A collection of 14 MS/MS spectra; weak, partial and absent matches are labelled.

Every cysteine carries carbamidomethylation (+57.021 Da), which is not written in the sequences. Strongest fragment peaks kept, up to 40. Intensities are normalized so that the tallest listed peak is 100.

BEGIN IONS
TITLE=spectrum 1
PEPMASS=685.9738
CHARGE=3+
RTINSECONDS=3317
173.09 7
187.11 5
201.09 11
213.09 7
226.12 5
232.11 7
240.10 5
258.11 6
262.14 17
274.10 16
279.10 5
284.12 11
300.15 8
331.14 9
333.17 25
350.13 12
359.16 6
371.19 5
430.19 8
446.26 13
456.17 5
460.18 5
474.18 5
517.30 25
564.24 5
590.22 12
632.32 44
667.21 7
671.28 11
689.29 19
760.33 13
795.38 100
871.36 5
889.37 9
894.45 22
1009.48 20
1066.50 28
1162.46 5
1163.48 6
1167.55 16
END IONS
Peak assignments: 262.14: y(2) +DK, 333.17: y(3) +A, 446.26: y(4) +L, 517.30: y(5) +A, 632.32: y(6) +D, 795.38: y(7) +Y, 894.45: y(8) +V, 1009.48: y(9) +D, 1066.50: y(10) +G, 1167.55: y(11) +T, 173.09: b(2) +AT, 430.19: b(4) +EQ, 590.22: b(5) +C, 689.29: b(6) +V, 760.33: b(7) +A, 889.37: b(8) +E, 1162.46: b(11) +TGD, 284.12: b(3)-H2O, 671.28: b(6)-H2O, 871.36: b(8)-H2O, 201.09: int AE, 240.10: int EQ-H2O, 258.11: int EQ, 274.10: int TGD, 279.10: int YD, 300.15: int VAE, 350.13: int YDA, 359.16: int TEQ, 371.19: int DALA, 460.18: int CVAE
ID: ATEQCVAETGDVYDALADK [near certain]
Molecular formula: C85H134N22O35S
Precursor mass error: -5.2 ppm
Explained intensity: 89%
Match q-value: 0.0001

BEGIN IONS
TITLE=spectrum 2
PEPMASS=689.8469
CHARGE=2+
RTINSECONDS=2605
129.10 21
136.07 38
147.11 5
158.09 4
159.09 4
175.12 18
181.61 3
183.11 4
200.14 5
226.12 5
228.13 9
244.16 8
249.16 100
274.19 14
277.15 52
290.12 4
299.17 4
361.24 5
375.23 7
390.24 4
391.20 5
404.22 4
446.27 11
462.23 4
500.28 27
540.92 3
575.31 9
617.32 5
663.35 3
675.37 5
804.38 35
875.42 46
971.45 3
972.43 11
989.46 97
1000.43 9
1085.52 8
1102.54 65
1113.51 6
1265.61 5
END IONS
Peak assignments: 175.12: y(1) +R, 375.23: y(3) +SI, 446.27: y(4) +A, 875.42: y(8), 989.46: y(9) +N, 1102.54: y(10) +I, 1265.61: y(11) +Y, 277.15: b(2) +LY, 390.24: b(3) +I, 575.31: b(5) +NA, 804.38: b(7) +DN, 158.09: y(1)-NH3, 971.45: y(9)-H2O, 972.43: y(9)-NH3, 1085.52: y(10)-NH3, 249.16: a(2), 200.14: int IN-CO, 228.13: int IN, 299.17: int INA, 391.20: int YIN, 462.23: int YINA, 136.07: immonium Y
ID: LYINADNEASIR [near certain]
Molecular formula: C59H95N17O21
Precursor mass error: -7.0 ppm
Explained intensity: 80%
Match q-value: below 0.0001

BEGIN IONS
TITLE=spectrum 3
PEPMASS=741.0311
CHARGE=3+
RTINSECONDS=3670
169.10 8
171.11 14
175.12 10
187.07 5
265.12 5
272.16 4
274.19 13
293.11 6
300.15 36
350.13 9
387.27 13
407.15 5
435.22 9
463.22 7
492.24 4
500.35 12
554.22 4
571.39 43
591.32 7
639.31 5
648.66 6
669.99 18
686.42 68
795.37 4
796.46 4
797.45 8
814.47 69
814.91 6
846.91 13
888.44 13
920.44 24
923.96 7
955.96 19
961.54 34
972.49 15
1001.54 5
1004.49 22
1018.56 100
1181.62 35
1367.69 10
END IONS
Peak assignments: 846.91: y(16)++, 920.44: y(17)++ +F, 955.96: y(18)++ +A, 1004.49: y(19)++ +P, 669.99: y(19)+++, 272.16: y(3)-NH3, 814.91: y(16)-CH4SO++, 888.44: y(17)-CH4SO++, 923.96: y(18)-CH4SO++, 972.49: y(19)-CH4SO++
ID: AAAPAFSEESIRDAAAM(+15.99)INAAK [toss-up]

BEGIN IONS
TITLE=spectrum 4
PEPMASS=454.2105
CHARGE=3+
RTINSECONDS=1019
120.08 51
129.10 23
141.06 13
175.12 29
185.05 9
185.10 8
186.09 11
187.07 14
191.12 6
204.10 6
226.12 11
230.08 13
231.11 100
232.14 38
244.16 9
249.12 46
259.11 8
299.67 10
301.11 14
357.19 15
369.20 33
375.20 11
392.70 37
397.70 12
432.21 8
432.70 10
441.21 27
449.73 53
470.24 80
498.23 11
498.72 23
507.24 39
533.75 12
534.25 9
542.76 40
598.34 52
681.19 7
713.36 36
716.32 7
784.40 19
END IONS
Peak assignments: 175.12: y(1) +R, 232.14: y(2) +G, 369.20: y(3) +H, 185.10: y(3)++, 470.24: y(4) +T, 598.34: y(5) +K, 299.67: y(5)++, 713.36: y(6) +D, 357.19: y(6)++, 784.40: y(7) +A, 392.70: y(7)++, 449.73: y(8)++ +N, 507.24: y(9)++ +D, 542.76: y(10)++ +A, 441.21: y(8)-NH3++, 498.23: y(9)-H2O++, 498.72: y(9)-NH3++, 533.75: y(10)-H2O++, 534.25: y(10)-NH3++, 259.11: b(2)-H2O, 249.12: a(2), 187.07: int AD, 230.08: int DN, 301.11: int ADN, 120.08: immonium F
ID: EFADNADKTHGR [near certain]
Molecular formula: C56H85N19O21
Precursor mass error: -5.2 ppm
Explained intensity: 75%
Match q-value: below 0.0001

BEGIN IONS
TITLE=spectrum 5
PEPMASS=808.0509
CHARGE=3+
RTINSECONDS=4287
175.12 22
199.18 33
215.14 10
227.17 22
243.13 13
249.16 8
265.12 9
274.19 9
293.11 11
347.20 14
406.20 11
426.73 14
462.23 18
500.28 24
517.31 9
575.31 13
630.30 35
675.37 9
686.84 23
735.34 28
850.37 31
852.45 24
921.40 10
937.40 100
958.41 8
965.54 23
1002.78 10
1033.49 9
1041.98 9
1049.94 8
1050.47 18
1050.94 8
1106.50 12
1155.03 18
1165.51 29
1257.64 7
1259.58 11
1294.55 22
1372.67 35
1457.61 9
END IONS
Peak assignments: 175.12: y(1) +R, 347.20: y(3) +TA, 462.23: y(4) +D, 575.31: y(5) +I, 735.34: y(6) +C, 850.37: y(7) +D, 937.40: y(8) +S, 1165.51: y(10) +DI, 1294.55: y(11) +E, 1457.61: y(12) +Y, 1041.98: y(17)++, 1106.50: y(18)++ +E, 1155.03: y(19)++ +P, 852.45: b(7), 426.73: b(7)++, 965.54: b(8) +L, 1257.64: b(10) +YE, 1372.67: b(11) +D, 686.84: b(11)++, 215.14: int EI-CO, 243.13: int EI, 265.12: int YE-CO, 293.11: int YE, 406.20: int LYE
ID: LPEIRDQLYEDISDCIDTAR [near certain]
Molecular formula: C102H164N28O38S
Precursor mass error: -7.2 ppm
Explained intensity: 69%
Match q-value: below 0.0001

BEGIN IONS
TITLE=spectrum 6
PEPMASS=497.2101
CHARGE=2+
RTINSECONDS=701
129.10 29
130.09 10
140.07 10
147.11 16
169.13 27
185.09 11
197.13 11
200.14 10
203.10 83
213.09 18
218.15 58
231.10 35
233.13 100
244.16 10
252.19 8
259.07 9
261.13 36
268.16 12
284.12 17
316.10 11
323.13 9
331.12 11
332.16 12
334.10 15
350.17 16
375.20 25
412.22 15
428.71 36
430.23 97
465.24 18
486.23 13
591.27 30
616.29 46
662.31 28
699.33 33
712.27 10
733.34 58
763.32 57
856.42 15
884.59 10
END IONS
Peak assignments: 147.11: y(1) +K, 218.15: y(2) +A, 430.23: y(4) +PD, 616.29: y(6) +GE, 763.32: y(7) +M(+15.99), 231.10: b(2) +TE, 129.10: y(1)-H2O, 130.09: y(1)-NH3, 200.14: y(2)-H2O, 412.22: y(4)-H2O, 699.33: y(7)-CH4SO, 213.09: b(2)-H2O, 203.10: a(2), 284.12: int GEP, 316.10: int EM(+15.99)G-H2O, 334.10: int EM(+15.99)G
ID: TEM(+15.99)GEPDAK [near certain]
Molecular formula: C39H64N10O18S
Precursor mass error: -6.5 ppm
Explained intensity: 51%
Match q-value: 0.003

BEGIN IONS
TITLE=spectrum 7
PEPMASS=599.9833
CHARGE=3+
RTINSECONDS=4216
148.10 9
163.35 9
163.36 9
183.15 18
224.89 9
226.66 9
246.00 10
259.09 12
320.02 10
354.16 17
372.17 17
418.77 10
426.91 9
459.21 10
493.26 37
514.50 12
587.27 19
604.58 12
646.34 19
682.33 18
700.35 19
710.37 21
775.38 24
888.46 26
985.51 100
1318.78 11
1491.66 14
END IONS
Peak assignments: 646.34: y(5), 775.38: y(6) +E, 888.46: y(7) +L, 985.51: y(8) +P, 493.26: y(8)++, 259.09: b(2) +EE, 372.17: b(3) +I, 459.21: b(4) +S, 587.27: b(5) +Q, 700.35: b(6) +L, 354.16: b(3)-H2O, 682.33: b(6)-H2O, 710.37: int PLEEQL
ID: EEISQLLPLEEQLEK [near certain]
Molecular formula: C79H132N18O29
Precursor mass error: -7.1 ppm
Explained intensity: 69%
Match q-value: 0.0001

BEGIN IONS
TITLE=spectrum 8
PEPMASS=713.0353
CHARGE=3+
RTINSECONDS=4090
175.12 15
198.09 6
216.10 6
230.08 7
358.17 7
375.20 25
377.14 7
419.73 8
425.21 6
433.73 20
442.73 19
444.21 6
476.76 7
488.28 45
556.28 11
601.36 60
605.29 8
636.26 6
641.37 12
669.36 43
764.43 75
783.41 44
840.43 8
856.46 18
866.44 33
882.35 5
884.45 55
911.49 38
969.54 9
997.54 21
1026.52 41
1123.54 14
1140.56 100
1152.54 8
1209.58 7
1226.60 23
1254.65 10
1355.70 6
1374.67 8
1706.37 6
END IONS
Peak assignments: 175.12: y(1) +R, 375.20: y(3) +AE, 488.28: y(4) +L, 601.36: y(5) +L, 764.43: y(6) +Y, 911.49: y(7) +F, 1026.52: y(8) +D, 1140.56: y(9) +N, 556.28: b(5), 669.36: b(6) +L, 783.41: b(7) +N, 884.45: b(8) +T, 442.73: b(8)++, 997.54: b(9) +L, 1226.60: b(11) +ND, 358.17: y(3)-NH3, 1123.54: y(9)-NH3, 866.44: b(8)-H2O, 433.73: b(8)-H2O++, 1209.58: b(11)-NH3, 605.29: b(11)-NH3++, 641.37: a(6), 856.46: a(8), 969.54: a(9), 198.09: int NT-H2O, 216.10: int NT, 230.08: int ND, 377.14: int NDF, 444.21: int TLND
ID: VRNEGLNTLNDFYLLAER [near certain]
Molecular formula: C94H149N27O30
Precursor mass error: -5.7 ppm
Explained intensity: 91%
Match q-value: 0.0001

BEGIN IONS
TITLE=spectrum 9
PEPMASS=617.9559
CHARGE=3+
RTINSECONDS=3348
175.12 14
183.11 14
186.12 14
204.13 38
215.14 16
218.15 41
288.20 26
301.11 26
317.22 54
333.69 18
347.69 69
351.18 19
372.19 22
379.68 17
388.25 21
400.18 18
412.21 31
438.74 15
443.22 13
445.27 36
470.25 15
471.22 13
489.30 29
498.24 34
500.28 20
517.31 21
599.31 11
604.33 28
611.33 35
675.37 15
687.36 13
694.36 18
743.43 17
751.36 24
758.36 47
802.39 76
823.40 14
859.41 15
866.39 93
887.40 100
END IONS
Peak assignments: 204.13: y(2) +GK, 317.22: y(3) +L, 388.25: y(4) +A, 489.30: y(5) +T, 604.33: y(6) +D, 751.36: y(7) +M(+15.99), 866.39: y(8) +D, 351.18: b(4), 498.24: b(5) +F, 611.33: b(6) +L, 758.36: b(7) +M(+15.99), 379.68: b(7)++, 887.40: b(8) +E, 687.36: y(7)-CH4SO, 802.39: y(8)-CH4SO, 694.36: b(7)-CH4SO, 823.40: b(8)-CH4SO, 186.12: a(3), 470.25: a(5), 859.41: a(8)
ID: GGVHFLM(+15.99)EVDM(+15.99)DTALGK [near certain]
Molecular formula: C79H126N20O27S2
Precursor mass error: -4.5 ppm
Explained intensity: 61%
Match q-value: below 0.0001

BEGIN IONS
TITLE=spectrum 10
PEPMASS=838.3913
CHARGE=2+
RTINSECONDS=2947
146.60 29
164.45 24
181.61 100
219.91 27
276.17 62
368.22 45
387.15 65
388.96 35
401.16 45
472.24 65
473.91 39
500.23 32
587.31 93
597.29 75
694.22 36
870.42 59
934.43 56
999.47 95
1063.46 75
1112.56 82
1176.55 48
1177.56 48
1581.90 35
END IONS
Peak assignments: 276.17: y(2) +TR, 587.31: y(5) +PVD, 934.43: y(8) +AEM(+15.99), 1063.46: y(9) +E, 1176.55: y(10) +L, 401.16: b(4), 500.23: b(5) +V, 870.42: y(8)-CH4SO, 999.47: y(9)-CH4SO, 1112.56: y(10)-CH4SO, 472.24: a(5), 387.15: int GDDV, 1177.56: y(10) isotope
ID: LGDDVLEAEM(+15.99)PVDTR [very likely]
Molecular formula: C69H114N18O28S
Precursor mass error: -5.4 ppm
Explained intensity: 65%
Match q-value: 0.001

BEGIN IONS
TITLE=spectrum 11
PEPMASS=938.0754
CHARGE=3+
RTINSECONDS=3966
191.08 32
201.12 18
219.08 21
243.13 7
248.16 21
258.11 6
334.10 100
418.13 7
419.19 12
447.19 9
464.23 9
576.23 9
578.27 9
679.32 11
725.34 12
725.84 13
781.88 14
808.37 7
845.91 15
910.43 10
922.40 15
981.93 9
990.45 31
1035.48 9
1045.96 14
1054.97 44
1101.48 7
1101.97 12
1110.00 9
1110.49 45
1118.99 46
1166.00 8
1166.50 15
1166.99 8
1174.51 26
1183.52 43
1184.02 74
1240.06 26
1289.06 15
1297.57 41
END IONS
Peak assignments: 248.16: y(2) +TK, 464.23: y(4) +SE, 578.27: y(5) +N, 679.32: y(6) +T, 808.37: y(7) +E, 922.40: y(8) +N, 1035.48: y(9) +L, 725.34: y(12)++ +REE, 781.88: y(13)++ +L, 845.91: y(14)++ +Q, 910.43: y(15)++ +E, 990.45: y(16)++ +C, 1054.97: y(17)++ +E, 1118.99: y(18)++ +Q, 1183.52: y(19)++ +E, 1240.06: y(20)++ +L, 1297.57: y(21)++ +D, 219.08: b(2) +SM, 334.10: b(3) +D, 447.19: b(4) +L, 576.23: b(5) +E, 981.93: y(16)-NH3++, 1045.96: y(17)-H2O++, 1110.00: y(18)-H2O++, 1110.49: y(18)-NH3++, 1174.51: y(19)-H2O++, 1289.06: y(21)-NH3++, 191.08: a(2), 419.19: a(4), 243.13: int LE, 258.11: int EQ, 725.84: y(12)++ isotope, 1184.02: y(19)++ isotope
ID: SMDLEQECEQLREELNETNSETK [near certain]
Molecular formula: C111H182N32O49S2
Precursor mass error: -4.7 ppm
Explained intensity: 91%
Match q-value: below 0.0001

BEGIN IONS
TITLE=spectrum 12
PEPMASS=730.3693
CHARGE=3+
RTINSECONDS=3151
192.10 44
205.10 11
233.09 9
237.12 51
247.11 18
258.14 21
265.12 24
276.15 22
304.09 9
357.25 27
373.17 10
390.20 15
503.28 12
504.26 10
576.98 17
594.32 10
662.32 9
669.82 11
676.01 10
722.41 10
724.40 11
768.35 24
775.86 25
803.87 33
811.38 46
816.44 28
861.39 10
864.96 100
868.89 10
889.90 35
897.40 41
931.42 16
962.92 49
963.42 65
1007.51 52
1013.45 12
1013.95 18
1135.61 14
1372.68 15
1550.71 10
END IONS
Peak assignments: 357.25: y(3) +PLK, 724.40: y(6) +YGF, 1007.51: y(9) +PGE, 504.26: y(9)++, 1135.61: y(10) +K, 816.44: y(15)++, 864.96: y(16)++ +P, 233.09: b(2) +MT, 205.10: a(2), 594.32: int PPSAQI
ID: MTNNPPSAQIKPGEYGFPLK [very likely]
Molecular formula: C99H153N25O29S
Precursor mass error: -5.8 ppm
Explained intensity: 28%
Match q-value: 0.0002

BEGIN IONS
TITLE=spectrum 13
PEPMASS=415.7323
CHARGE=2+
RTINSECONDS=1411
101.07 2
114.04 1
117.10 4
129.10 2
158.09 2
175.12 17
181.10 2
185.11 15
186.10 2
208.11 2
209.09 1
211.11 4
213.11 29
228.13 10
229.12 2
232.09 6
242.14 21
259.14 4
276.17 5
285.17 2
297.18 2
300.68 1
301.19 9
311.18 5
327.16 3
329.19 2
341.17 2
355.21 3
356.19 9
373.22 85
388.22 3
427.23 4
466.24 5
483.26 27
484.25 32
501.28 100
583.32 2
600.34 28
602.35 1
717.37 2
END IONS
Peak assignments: 301.19: y(3) +PGK, 388.22: y(4) +S, 602.35: y(6) +TL, 717.37: y(7) +D, 229.12: b(2) +ID, 129.10: y(1)-H2O, 186.10: y(4)-NH3++, 211.11: b(2)-H2O
ID: IDTLSPGK [very likely]
Molecular formula: C36H63N9O13
Precursor mass error: -5.4 ppm
Explained intensity: 6%
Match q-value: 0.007

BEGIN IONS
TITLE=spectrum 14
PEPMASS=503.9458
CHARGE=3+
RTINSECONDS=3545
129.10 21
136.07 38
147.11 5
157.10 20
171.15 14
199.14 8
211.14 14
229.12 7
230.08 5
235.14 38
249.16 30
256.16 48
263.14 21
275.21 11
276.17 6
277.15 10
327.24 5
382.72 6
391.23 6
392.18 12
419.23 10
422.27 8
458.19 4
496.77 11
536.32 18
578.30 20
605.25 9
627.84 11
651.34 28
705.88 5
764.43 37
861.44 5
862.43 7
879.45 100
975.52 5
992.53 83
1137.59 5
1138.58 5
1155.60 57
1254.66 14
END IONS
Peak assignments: 147.11: y(1) +K, 275.21: y(2) +K, 422.27: y(3) +F, 536.32: y(4) +N, 651.34: y(5) +D, 764.43: y(6) +L, 382.72: y(6)++, 879.45: y(7) +D, 992.53: y(8) +L, 496.77: y(8)++, 1155.60: y(9) +Y, 578.30: y(9)++, 1254.66: y(10) +V, 627.84: y(10)++, 705.88: y(12)++ +GV, 157.10: b(2) +VG, 256.16: b(3) +V, 861.44: y(7)-H2O, 862.43: y(7)-NH3, 975.52: y(8)-NH3, 1137.59: y(9)-H2O, 1138.58: y(9)-NH3, 129.10: a(2), 171.15: int VV-CO, 199.14: int VV, 229.12: int LD, 230.08: int DN, 235.14: int VY-CO, 249.16: int YL-CO, 263.14: int VY, 276.17: int FK, 277.15: int YL, 392.18: int YLD, 419.23: int GVVY, 458.19: int DLDN, 136.07: immonium Y
ID: VGVVYLDLDNFKK [near certain]
Molecular formula: C71H112N16O20
Precursor mass error: -5.5 ppm
Explained intensity: 96%
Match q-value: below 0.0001

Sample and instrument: Peptides were produced with trypsin as the protease. Run on Orbitrap Fusion Lumos, fragmented with HCD.